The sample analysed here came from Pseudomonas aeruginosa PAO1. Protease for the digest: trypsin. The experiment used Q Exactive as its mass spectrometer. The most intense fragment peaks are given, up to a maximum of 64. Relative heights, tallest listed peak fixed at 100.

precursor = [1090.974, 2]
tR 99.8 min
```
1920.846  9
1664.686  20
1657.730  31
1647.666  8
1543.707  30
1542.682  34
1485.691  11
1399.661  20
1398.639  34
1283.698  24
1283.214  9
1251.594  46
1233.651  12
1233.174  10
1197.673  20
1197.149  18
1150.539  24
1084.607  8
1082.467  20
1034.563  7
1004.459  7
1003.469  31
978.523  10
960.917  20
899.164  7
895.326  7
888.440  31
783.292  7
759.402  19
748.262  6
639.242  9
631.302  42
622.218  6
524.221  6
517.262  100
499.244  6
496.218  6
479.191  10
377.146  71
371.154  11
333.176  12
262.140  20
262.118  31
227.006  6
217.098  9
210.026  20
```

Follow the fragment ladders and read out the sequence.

The precursor appears at m/z 1090.974 with charge 2+; its neutral mass is 2179.933 Da.

The y-ion series, read from the C-terminus, with a start of 19.018 (water plus a proton):
y2 262.140: +243.122 = a gap that fits D + K, or R + S (order open)
y3 333.176: +71.036 = A
y5 517.262: +184.086 = a gap that fits P + S (order open)
y6 631.302: +114.040 = N
y7 759.402: +128.100 = K
y8 888.440: +129.038 = E
y9 1003.469: +115.029 = D
y10 1150.539: +147.070 = F
y11 1251.594: +101.055 = T
y13 1485.691: +234.097 = a gap that fits A + Y, or F + S, or H + P (order open)
y15 1657.730: +172.039 = a gap that fits D + G (order open)
Whole peptide (MH+) minus the last y ion: 523.21 = an unassigned stretch

b fragments, read from the N-terminus, starting with one proton (1.007):
b2 262.118: +261.111 = a gap that fits F + N (order open)
b3 377.146: +115.028 = D
b4 524.221: +147.075 = F
b5 639.242: +115.021 = D
b7 783.292: +144.050 = a gap that fits G + S (order open)
b ion 1664.686: +881.394 = an unassigned stretch

From b 639.242, y 1485.691 and the neutral mass: 57.01 = G
From b 783.292, y 1485.691 and the neutral mass: 87.04 = S
From b 783.292, y 1251.594 and the neutral mass: 147.06 = F

Result: (261.111 Da)DFDGSFTFDEKN(184.086 Da)A(243.122 Da), incomplete where a mass is shown.

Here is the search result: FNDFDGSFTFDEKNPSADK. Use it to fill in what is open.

Gap 261.111 -> FN (261.111)
Gap 184.086 -> PS (184.085)
Gap 243.122 -> DK (243.122)
Calculated mass 2179.933 Da; observed 2179.933 Da.

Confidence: firm
Fragment assignments: 262.118 b_2; 262.140 y_2; 333.176 y_3; 371.154 int PSAD; 377.146 b_3; 496.218 a_4; 499.244 y_5-H2O; 517.262 y_5; 524.221 b_4; 622.218 b_5-NH3; 631.302 y_6; 639.242 b_5; 759.402 y_7; 783.292 b_7; 888.440 y_8; 1003.469 y_9; 1082.467 p-NH3^2; 1150.539 y_10; 1251.594 y_11; 1398.639 y_12; 1485.691 y_13; 1542.682 y_14; 1647.666 b_14-NH3; 1657.730 y_15; 1664.686 b_14